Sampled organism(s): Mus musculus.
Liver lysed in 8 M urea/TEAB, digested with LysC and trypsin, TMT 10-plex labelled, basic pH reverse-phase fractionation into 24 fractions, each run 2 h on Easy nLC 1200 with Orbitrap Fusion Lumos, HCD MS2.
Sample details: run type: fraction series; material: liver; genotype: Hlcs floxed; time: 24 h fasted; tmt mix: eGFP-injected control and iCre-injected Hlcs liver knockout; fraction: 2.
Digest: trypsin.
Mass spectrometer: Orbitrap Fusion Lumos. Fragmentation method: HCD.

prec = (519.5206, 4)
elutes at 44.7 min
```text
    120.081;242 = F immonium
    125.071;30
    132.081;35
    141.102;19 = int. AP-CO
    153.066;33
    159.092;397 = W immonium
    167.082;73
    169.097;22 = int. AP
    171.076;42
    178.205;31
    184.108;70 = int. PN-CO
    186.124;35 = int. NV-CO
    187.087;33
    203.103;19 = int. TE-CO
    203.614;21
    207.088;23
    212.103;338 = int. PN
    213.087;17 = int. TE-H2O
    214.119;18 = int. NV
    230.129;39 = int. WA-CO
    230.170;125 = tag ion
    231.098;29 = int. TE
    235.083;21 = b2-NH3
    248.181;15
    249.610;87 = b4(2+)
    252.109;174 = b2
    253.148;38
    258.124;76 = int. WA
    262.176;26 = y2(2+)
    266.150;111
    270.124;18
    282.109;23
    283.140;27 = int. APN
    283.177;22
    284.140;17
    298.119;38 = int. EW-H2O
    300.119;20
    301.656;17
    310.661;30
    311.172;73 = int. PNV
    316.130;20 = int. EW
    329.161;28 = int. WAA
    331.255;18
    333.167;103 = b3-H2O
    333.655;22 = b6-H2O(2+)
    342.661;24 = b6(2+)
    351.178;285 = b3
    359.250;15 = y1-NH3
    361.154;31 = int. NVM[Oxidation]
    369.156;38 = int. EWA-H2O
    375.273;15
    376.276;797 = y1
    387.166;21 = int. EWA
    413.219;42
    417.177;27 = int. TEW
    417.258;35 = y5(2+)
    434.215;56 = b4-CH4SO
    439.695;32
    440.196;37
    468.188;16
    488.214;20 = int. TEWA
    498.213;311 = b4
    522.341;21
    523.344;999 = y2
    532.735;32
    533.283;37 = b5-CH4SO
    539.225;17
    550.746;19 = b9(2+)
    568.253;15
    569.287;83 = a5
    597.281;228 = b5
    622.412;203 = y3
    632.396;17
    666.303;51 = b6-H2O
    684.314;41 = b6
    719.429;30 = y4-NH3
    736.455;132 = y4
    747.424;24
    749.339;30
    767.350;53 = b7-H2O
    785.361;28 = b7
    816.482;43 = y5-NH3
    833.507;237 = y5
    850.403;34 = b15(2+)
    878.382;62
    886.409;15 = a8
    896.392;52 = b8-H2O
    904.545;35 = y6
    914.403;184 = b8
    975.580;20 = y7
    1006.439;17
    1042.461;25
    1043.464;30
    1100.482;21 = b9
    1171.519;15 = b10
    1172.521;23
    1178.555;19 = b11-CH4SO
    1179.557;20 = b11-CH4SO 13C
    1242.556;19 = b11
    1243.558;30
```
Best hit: HNVM[Oxidation]VSTEWAAPNVFK[TMT6plex]
Estimated confidence: 0.99
Close rivals: -
Molecular formula: C91[13C]4H144N23[15N]O26S; Calculated mass: 2074.0509 Da; Precursor mass error: +1.2 ppm; Explained intensity: 85%; Cleavages seen: 14 of 15; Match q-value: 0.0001; Precursor neutral mass: 2074.053 Da; Order not fixed by the main ion series: H1-N2